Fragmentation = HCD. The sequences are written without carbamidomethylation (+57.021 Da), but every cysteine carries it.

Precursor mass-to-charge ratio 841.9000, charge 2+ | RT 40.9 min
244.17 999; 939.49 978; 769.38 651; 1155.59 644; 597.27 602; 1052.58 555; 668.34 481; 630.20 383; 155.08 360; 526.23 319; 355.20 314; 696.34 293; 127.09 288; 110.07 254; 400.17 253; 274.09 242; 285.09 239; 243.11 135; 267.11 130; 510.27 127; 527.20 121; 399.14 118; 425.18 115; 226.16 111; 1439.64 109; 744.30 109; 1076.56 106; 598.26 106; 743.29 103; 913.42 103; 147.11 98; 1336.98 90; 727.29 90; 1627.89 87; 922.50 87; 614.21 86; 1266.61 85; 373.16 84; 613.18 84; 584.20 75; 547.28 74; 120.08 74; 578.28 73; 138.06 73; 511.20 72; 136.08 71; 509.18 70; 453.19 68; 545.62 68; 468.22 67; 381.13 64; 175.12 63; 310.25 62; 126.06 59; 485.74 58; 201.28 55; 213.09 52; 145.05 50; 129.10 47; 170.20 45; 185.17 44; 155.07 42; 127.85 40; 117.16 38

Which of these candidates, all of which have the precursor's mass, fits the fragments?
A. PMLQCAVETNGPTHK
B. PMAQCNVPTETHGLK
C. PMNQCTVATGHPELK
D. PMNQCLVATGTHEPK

PMNQCLVATGTHEPK (D). Totals of matched b and y ions: 1 for A, 1 for B, 2 for C and 8 for D.

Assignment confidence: 90%
Peaks accounted for: y1 = 147.11 | y2 = 244.17 | y4 = 510.27 | y6 = 668.34 | y7 = 769.38 | y9 = 939.49 | y10 = 1052.58 | b13 = 1439.64 | y1-H2O = 129.10 | y2-H2O = 226.16 | y3-H2O = 355.20 | b5-NH3 = 614.21 | b6-NH3 = 727.29 | int(NQ) = 243.11 | int(HE) = 267.11 | Imm-H = 110.07